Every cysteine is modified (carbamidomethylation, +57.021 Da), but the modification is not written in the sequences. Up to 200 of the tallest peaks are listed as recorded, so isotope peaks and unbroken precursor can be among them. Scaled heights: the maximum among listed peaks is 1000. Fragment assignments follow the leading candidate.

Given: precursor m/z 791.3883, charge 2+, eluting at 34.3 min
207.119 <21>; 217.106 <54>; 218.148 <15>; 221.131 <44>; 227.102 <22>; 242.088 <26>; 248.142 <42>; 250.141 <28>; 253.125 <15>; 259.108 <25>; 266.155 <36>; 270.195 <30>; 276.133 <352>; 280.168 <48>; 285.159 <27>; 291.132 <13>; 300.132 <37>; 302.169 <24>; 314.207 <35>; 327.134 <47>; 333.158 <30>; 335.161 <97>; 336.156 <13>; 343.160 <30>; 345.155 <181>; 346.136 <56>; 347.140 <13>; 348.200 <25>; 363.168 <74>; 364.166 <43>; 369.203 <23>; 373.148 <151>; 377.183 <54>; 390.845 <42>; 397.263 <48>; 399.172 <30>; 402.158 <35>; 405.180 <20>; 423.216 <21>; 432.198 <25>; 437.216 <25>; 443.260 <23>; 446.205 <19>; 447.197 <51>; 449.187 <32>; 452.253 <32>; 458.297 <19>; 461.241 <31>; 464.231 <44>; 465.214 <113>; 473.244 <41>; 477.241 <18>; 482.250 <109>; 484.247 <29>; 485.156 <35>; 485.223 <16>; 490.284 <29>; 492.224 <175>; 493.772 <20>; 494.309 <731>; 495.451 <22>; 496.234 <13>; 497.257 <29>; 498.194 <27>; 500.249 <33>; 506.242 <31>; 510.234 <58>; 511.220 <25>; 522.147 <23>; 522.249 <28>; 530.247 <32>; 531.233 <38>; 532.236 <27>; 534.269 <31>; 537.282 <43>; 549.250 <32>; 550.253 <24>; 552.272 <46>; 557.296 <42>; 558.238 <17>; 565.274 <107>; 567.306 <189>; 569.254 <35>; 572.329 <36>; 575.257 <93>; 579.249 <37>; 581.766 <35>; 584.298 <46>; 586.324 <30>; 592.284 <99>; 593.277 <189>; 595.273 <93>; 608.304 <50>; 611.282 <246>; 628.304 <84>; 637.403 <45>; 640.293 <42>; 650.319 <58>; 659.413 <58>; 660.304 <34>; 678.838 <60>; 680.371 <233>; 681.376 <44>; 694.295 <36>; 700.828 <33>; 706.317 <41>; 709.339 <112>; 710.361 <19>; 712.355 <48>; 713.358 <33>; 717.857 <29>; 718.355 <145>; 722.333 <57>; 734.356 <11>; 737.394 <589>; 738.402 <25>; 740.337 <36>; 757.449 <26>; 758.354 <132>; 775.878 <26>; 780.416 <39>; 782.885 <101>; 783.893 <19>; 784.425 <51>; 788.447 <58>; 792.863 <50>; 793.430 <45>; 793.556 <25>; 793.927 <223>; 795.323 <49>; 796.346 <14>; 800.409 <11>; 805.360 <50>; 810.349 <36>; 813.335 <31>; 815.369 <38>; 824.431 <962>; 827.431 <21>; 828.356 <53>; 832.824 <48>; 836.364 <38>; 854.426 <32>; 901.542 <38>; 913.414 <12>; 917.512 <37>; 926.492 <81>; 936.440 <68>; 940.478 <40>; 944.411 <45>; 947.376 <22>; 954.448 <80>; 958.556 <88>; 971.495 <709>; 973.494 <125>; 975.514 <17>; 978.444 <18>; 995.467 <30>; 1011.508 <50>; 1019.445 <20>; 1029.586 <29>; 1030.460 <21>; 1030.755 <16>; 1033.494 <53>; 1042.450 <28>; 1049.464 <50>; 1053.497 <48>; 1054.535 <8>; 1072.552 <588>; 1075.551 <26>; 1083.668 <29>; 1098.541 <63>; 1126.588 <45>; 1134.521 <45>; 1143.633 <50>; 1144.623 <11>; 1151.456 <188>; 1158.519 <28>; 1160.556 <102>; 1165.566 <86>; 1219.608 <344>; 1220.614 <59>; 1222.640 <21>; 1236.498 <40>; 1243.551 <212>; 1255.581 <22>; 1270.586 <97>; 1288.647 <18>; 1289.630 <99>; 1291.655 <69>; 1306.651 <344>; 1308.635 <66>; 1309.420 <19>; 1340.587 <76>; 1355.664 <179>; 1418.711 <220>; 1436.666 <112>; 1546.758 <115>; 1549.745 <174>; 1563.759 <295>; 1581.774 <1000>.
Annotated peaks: 397.263 y3 | 494.309 y4 | 680.371 y6 | 737.394 y7 | 369.203 y7(2+) | 824.431 y8 | 971.495 y9 | 1072.552 y10 | 1219.608 y11 | 1306.651 y12 | 717.857 y13(2+) | 276.133 b2 | 363.168 b3 | 510.234 b4 | 611.282 b5 | 758.354 b6 | 477.241 y9-18(2+) | 1054.535 y10-18 | 1288.647 y12-18 | 1289.630 y12-17 | 259.108 b2-17 | 345.155 b3-18 | 346.136 b3-17 | 492.224 b4-18 | 593.277 b5-18 | 740.337 b6-18 | 828.356 b7-17 | 709.339 b13-18(2+) | 248.142 a2 | 782.885 prec-17(2+) | 1581.774 prec | 227.102 int(EP) | 336.156 int(SFT) | 347.140 b3-17 iso1 | 681.376 y6 iso1 | 738.402 y7 iso1 | 1220.614 y11 iso1
Hits:
1. FQSFTFSGGEPHIK [confident, 99%]
Explained intensity: 48%; Backbone bonds with an ion: 10 of 13; Measured neutral mass: 1580.762 Da; Order not fixed by the main ion series: G9-E10, H12-K14

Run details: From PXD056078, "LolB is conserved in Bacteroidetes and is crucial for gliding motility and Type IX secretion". Sample: Flavobacterium johnsoniae. Digestion was done with trypsin. Run on timsTOF Pro.